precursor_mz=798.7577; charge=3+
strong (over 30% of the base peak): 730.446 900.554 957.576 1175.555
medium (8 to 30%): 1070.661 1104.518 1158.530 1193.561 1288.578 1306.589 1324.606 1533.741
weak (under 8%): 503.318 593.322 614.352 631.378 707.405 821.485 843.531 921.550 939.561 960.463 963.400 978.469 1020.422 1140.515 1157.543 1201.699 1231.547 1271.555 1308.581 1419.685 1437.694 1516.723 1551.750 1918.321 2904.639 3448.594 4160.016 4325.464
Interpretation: TLGFIGSGNMGSAMIGGIVQSGLVK [0.90]
Chemical formula: C104H176N28O32S2
Monoisotopic mass: 2393.2447 Da
Matched intensity: 75%
Protein: Pyrroline-5-carboxylate reductase (proC1, Q180C5)
Taxon: Clostridioides difficile
Residues the ladder does not order: T1-M10, G11-A13, S21-K25
Peak annotations: 503.32 [y5], 614.35 [y6-NH3], 631.38 [y6], 730.45 [y7], 843.53 [y8], 900.55 [y9], 939.56 [y10-H2O], 957.58 [y10], 960.46 [b10-H2O], 978.47 [b10], 1070.66 [y11], 1104.52 [b12-H2O], 1175.56 [b13-H2O], 1193.56 [b13], 1201.70 [y12], 1306.59 [b14-H2O], 1324.61 [b14], 1419.69 [b15-H2O], 1437.69 [b15]

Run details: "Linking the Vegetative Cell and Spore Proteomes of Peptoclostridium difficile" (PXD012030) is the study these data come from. Organism: Clostridioides difficile 630. The study compares the proteomes of Peptoclostridium difficile vegetative cells and spores. 15N-labelled vegetative cells are mixed with unlabelled spores for relative quantification of proteins shared or specific to each cell form. Sample conditions: strain: 630; method: 15N metabolic labelling; ZIC-HILIC fractionation; nanoLC FT-ICR MS/MS. The peptides result from digestion with trypsin.